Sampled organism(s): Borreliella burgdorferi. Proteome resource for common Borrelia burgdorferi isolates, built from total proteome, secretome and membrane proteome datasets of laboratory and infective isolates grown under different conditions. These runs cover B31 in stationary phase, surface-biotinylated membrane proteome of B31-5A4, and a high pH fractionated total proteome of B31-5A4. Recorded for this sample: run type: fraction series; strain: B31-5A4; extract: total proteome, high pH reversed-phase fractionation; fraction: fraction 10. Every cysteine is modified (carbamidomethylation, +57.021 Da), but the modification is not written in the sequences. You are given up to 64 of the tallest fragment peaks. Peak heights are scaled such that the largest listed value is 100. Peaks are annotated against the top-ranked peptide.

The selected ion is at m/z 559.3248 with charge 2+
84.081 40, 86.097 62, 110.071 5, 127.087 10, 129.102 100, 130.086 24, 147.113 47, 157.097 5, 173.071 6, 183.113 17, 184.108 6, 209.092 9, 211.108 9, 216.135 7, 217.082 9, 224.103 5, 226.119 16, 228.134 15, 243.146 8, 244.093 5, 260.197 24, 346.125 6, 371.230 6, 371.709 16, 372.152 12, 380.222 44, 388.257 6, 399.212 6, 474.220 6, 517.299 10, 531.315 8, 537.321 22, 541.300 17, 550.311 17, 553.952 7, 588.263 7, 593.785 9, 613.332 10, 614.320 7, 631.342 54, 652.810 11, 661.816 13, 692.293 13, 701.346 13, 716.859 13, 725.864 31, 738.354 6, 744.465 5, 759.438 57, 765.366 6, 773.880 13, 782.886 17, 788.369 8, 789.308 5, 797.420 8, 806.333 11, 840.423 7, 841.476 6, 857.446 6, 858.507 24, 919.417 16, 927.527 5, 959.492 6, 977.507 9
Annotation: nothing assigned
Rank 1: none found
Measured neutral mass: 1116.635 Da